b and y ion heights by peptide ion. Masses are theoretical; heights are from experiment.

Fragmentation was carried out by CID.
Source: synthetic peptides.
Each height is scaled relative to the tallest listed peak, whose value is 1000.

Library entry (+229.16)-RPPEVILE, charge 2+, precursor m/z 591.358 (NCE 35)
261.145, 120 = y(2)
355.213, 290 = b(4)^2+
374.229, 20 = y(3)
386.271, 150 = b(1)
404.748, 210 = b(5)^2+
461.290, 640 = b(6)^2+
483.324, 10 = b(2)
517.832, 1000 = b(7)^2+
709.419, 60 = b(4)
796.445, 190 = y(7)
808.488, 200 = b(5)
921.572, 320 = b(6)
1034.656, 40 = b(7)

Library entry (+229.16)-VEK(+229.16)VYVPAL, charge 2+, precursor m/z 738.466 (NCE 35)
300.192, 50 = y(3)
458.281, 100 = b(2)
539.339, 540 = b(5)^2+
574.350, 110 = y(8)^2+
588.873, 1000 = b(6)^2+
637.400, 40 = b(7)^2+
672.918, 170 = b(8)^2+
815.539, 10 = b(3)
914.608, 20 = b(4)
1018.650, 20 = y(7)
1077.671, 50 = b(5)
1147.692, 10 = y(8)
1176.739, 180 = b(6)

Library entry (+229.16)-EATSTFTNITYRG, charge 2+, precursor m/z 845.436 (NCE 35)
359.213, 796 = b(1)
362.193, 11 = y(6)^2+
395.204, 43 = y(3)
430.250, 495 = b(2)
486.251, 54 = y(8)^2+
496.251, 183 = y(4)
531.298, 516 = b(3)
580.291, 129 = y(10)^2+
609.336, 129 = y(5)
618.330, 344 = b(4)
630.815, 54 = y(11)^2+
666.333, 43 = y(12)^2+
719.377, 548 = b(5)
723.378, 118 = y(6)
807.920, 355 = b(12)^2+
824.426, 452 = y(7)
866.446, 387 = b(6)
967.493, 129 = b(7)
971.495, 441 = y(8)
1072.542, 430 = y(9)
1081.536, 194 = b(8)
1159.574, 731 = y(10)
1194.620, 430 = b(9)
1260.622, 720 = y(11)
1295.668, 54 = b(10)
1331.659, 1000 = y(12)

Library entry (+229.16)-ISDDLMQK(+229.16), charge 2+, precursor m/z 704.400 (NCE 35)
343.254, 220 = b(1)
376.276, 280 = y(1)
430.286, 90 = b(2)
504.334, 210 = y(2)
545.313, 780 = b(3)
635.375, 220 = y(3)
660.340, 1000 = b(4)
748.459, 1000 = y(4)
773.424, 190 = b(5)
863.486, 850 = y(5)
904.465, 230 = b(6)
978.513, 140 = y(6)
1032.523, 240 = b(7)
1065.545, 630 = y(7)

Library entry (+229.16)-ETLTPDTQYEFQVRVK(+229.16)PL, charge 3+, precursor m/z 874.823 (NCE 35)
343.244, 22 = y(4)^2+
359.213, 154 = b(1)
421.295, 22 = y(5)^2+
460.260, 165 = b(2)
470.829, 44 = y(6)^2+
534.858, 33 = y(7)^2+
573.345, 264 = b(3)
586.413, 99 = y(3)
608.392, 439 = y(8)^2+
672.914, 121 = y(9)^2+
674.392, 659 = b(4)
685.481, 121 = y(4)
754.445, 439 = y(10)^2+
771.445, 22 = b(5)
818.475, 154 = y(11)^2+
841.582, 209 = y(5)
886.472, 352 = b(6)
926.512, 33 = y(13)^2+
940.651, 66 = y(6)
969.494, 176 = b(14)^2+
975.038, 1000 = y(14)^2+
987.520, 77 = b(7)
1019.028, 154 = b(15)^2+
1025.562, 341 = y(15)^2+
1068.709, 55 = y(7)
1082.104, 209 = y(16)^2+
1115.578, 143 = b(8)
1132.628, 417 = y(17)^2+
1197.657, 275 = b(16)^2+
1215.777, 143 = y(8)
1246.183, 11 = b(17)^2+
1278.641, 55 = b(9)
1344.820, 66 = y(9)
1407.684, 121 = b(10)
1507.883, 77 = y(10)
1554.753, 11 = b(11)
1736.990, 11 = y(12)
1949.069, 44 = y(14)

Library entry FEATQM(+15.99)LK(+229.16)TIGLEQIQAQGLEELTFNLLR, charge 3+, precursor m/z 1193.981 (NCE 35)
401.287, 43 = y(3)
515.330, 383 = y(4)
567.811, 21 = y(9)^2+
597.823, 64 = b(8)^2+
624.353, 21 = y(10)^2+
652.864, 43 = y(11)^2+
662.398, 340 = y(5)
704.889, 85 = b(10)^2+
716.893, 43 = y(12)^2+
724.297, 106 = b(6)
733.400, 43 = b(11)^2+
763.446, 638 = y(6)
789.942, 106 = b(12)^2+
816.441, 85 = y(14)^2+
837.381, 106 = b(7)
854.463, 149 = b(13)^2+
872.983, 64 = y(15)^2+
876.530, 340 = y(7)
918.492, 340 = b(14)^2+
937.013, 128 = y(16)^2+
975.034, 447 = b(15)^2+
1001.534, 213 = y(17)^2+
1005.573, 426 = y(8)
1039.064, 255 = b(16)^2+
1058.076, 85 = y(18)^2+
1074.582, 426 = b(17)^2+
1086.587, 277 = y(19)^2+
1134.615, 809 = y(9)
1138.612, 489 = b(18)^2+
1143.129, 298 = y(20)^2+
1167.122, 681 = b(19)^2+
1194.639, 43 = b(8)
1223.664, 277 = b(20)^2+
1247.699, 234 = y(10)
1288.186, 340 = b(21)^2+
1295.687, 170 = b(9)
1304.721, 1000 = y(11)
1352.707, 383 = b(22)^2+
1372.281, 64 = y(22)^2+
1408.771, 617 = b(10)
1428.823, 64 = y(23)^2+
1432.779, 511 = y(12)
1459.773, 426 = b(24)^2+
1465.792, 128 = b(11)
1502.341, 85 = y(24)^2+
1503.817, 617 = y(13)
1533.307, 745 = b(25)^2+
1566.370, 64 = y(25)^2+
1578.876, 149 = b(12)
1590.328, 234 = b(26)^2+
1616.894, 64 = y(26)^2+
1631.875, 575 = y(14)
1646.870, 128 = b(27)^2+
1652.413, 21 = y(27)^2+
1703.412, 213 = b(28)^2+
1707.919, 128 = b(13)
1716.934, 21 = y(28)^2+
1744.959, 192 = y(15)
1835.977, 43 = b(14)
1873.018, 43 = y(16)
1949.062, 106 = b(15)

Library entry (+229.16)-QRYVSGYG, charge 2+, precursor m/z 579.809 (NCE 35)
239.103, 160 = y(2)
296.124, 40 = y(3)
358.229, 90 = b(1)
383.156, 40 = y(4)
388.734, 130 = b(4)^2+
401.198, 30 = y(7)^2+
432.250, 210 = b(5)^2+
460.761, 660 = b(6)^2+
482.225, 10 = y(5)
514.330, 120 = b(2)
542.293, 1000 = b(7)^2+
645.288, 20 = y(6)
677.393, 50 = b(3)
776.462, 130 = b(4)
801.389, 140 = y(7)
863.494, 70 = b(5)
920.515, 290 = b(6)

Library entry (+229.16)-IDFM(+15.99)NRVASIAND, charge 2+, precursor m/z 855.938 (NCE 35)
319.125, 20 = y(3)
343.254, 90 = b(1)
432.209, 10 = y(4)
458.281, 560 = b(2)
480.249, 40 = y(9)^2+
511.768, 50 = b(6)^2+
519.241, 30 = y(5)
561.302, 30 = b(7)^2+
590.278, 30 = y(6)
596.821, 90 = b(8)^2+
605.350, 70 = b(3)
627.301, 30 = y(11)^2+
640.337, 90 = b(9)^2+
684.814, 60 = y(12)^2+
689.346, 80 = y(7)
696.879, 270 = b(10)^2+
732.398, 320 = b(11)^2+
752.385, 40 = b(4)
789.419, 1000 = b(12)^2+
845.448, 20 = y(8)
866.428, 20 = b(5)
959.490, 60 = y(9)
1022.529, 20 = b(6)
1106.526, 30 = y(10)
1121.598, 30 = b(7)
1192.635, 40 = b(8)
1253.594, 230 = y(11)
1279.667, 20 = b(9)
1368.621, 70 = y(12)
1392.751, 20 = b(10)
1463.788, 20 = b(11)

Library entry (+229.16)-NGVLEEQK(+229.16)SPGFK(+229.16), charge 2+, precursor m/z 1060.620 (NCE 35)
344.213, 125 = b(1)
376.276, 472 = y(1)
401.235, 139 = b(2)
500.303, 278 = b(3)
523.344, 56 = y(2)
561.358, 111 = y(6)^2+
580.366, 69 = y(3)
613.387, 125 = b(4)
625.387, 83 = y(7)^2+
677.418, 1000 = y(4)
678.898, 111 = b(8)^2+
689.908, 292 = y(8)^2+
722.414, 83 = b(9)^2+
742.430, 486 = b(5)
754.430, 278 = y(9)^2+
764.450, 292 = y(5)
770.940, 236 = b(10)^2+
799.451, 181 = b(11)^2+
810.972, 194 = y(10)^2+
860.506, 42 = y(11)^2+
871.472, 486 = b(6)
889.017, 375 = y(12)^2+
999.531, 639 = b(7)
1121.708, 292 = y(6)
1249.767, 278 = y(7)
1356.789, 292 = b(8)
1378.809, 222 = y(8)
1443.821, 500 = b(9)
1507.852, 306 = y(9)
1540.874, 83 = b(10)
1620.936, 208 = y(10)
1720.005, 28 = y(11)
1744.963, 125 = b(12)
1777.026, 56 = y(12)

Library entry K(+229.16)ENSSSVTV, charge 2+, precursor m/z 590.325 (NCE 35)
219.134, 300 = y(2)
318.202, 30 = y(3)
344.695, 10 = b(4)^2+
388.211, 20 = b(5)^2+
405.234, 40 = y(4)
431.727, 40 = b(6)^2+
481.261, 520 = b(7)^2+
487.308, 40 = b(2)
492.266, 70 = y(5)
531.785, 1000 = b(8)^2+
579.298, 30 = y(6)
601.351, 10 = b(3)
688.383, 40 = b(4)
775.415, 70 = b(5)
862.447, 90 = b(6)
961.515, 730 = b(7)